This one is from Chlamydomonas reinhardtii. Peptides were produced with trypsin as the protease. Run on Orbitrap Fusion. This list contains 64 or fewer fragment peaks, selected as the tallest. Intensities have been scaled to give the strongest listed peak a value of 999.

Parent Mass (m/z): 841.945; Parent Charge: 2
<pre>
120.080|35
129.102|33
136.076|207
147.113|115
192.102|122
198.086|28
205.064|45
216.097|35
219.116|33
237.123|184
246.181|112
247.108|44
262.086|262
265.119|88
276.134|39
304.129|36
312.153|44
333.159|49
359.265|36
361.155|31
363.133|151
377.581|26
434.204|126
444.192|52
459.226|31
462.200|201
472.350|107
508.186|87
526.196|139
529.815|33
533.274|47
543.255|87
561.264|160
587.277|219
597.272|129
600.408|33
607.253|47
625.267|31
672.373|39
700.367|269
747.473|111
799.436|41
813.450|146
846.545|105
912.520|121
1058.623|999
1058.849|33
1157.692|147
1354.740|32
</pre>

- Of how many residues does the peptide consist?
  Peptide length = 15 residues.

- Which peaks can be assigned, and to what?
  y(1) +K (147.113), y(2) +V (246.181), y(3) +I (359.265), y(4) +I (472.350), y(5) +Q (600.408), y(6) +F (747.473), y(7) +V (846.545), y(9) +PD (1058.623), y(9)++ (529.815), y(10) +V (1157.692), b(2) +YT (265.119), b(5) +GGM[Oxidation] (526.196), b(6) +V (625.267), y(1)-H2O (129.102), y(12)-H2O++ (672.373), b(2)-H2O (247.108), b(3)-H2O (304.129), b(4)-H2O (361.155), b(5)-CH4SO (462.200), b(5)-H2O (508.186), b(6)-CH4SO (561.264), b(6)-H2O (607.253), a(2) (237.123), a(6) (597.272), int TGG-H2O (198.086), int GM[Oxidation] (205.064), int TGG (216.097), int GGM[Oxidation] (262.086), int FQ (276.134), int VPD (312.153), int TGGM[Oxidation] (363.133), int PDVF (459.226), int PDVFQI (700.367), imm. F (120.080), imm. Y (136.076)

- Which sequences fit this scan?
  YTGGM[Oxidation]VPDVFQIIVK (prob. 99%)